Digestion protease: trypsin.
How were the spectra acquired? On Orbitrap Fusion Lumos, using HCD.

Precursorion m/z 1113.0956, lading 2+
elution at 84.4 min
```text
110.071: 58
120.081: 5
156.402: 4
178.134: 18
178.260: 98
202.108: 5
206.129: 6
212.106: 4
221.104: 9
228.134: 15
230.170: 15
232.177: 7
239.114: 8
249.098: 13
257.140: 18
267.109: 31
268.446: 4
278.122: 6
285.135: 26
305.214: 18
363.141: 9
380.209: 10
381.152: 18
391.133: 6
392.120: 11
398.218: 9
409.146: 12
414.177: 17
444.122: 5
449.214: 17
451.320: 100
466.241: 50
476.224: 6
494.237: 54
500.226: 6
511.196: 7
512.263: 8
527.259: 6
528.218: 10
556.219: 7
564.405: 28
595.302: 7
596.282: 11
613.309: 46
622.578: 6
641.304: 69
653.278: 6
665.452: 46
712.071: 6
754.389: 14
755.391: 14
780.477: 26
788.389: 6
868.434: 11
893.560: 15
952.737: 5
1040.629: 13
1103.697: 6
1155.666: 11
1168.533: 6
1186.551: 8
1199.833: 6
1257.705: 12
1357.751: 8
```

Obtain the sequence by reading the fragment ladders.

A precursor at m/z 1113.0956 with charge 2+ means a neutral mass of 2224.177 Da.

y series (read from the C-terminus; start 19.018, water plus a proton):
y1 451.320: +432.302 = K(+304.21)
y2 564.405: +113.085 = L/I
y3 665.452: +101.047 = T
y4 780.477: +115.025 = D
y5 893.560: +113.083 = L/I
y6 1040.629: +147.069 = F
y7 1155.666: +115.037 = D
y9 1357.751: +202.085 = a gap that fits A + M, or T + T (order open)
From the final y ion to the whole peptide (MH+): 867.43 = residues left unassigned

b series | from N-terminus | start H+ (1.007):
b2 228.134: +227.127 = a gap that fits A + R, or L/I + N, or Q + V (order open)
b4 494.237: +266.103 = a gap that fits E + H (order open)
b5 641.304: +147.067 = F
b6 754.389: +113.085 = L/I
b7 868.434: +114.045 = N

That gives [227.127 Da][266.103 Da]FLN[202.085 Da]DFLDTLK[TMTpro]; these steps do not settle the rest. L = Leu or Ile.

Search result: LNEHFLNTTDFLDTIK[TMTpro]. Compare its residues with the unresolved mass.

Gap 227.127 -> LN (227.127)
Gap 266.103 -> EH (266.102)
Gap 202.085 -> TT (202.095)
The peptide's calculated mass is 2224.170 Da.

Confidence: 0.99
Labelled peaks: 451.320 y1 | 641.304 b5 | 110.071 H immonium | 494.237 b4 | 466.241 a4 | 665.452 y3 | 613.309 a5 | 267.109 internal EH | 564.405 y2 | 780.477 y4 | 285.135 internal HF | 257.140 internal HF-CO | 381.152 internal NEH | 305.214 tag ion | 414.177 internal EHF | 893.560 y5 | 228.134 b2 | 754.389 b6 | 1040.629 y6 | 249.098 internal EH-H2O | 868.434 b7 | 1155.666 y7 | 528.218 internal NEHF | 398.218 internal HFL | 363.141 internal NEH-H2O | 512.263 internal HFLN | 1357.751 y9 | 239.114 internal EH-CO | 476.224 b4-H2O | 1168.533 b10-NH3 | 527.259 b9-NH3 2+ | 120.081 F immonium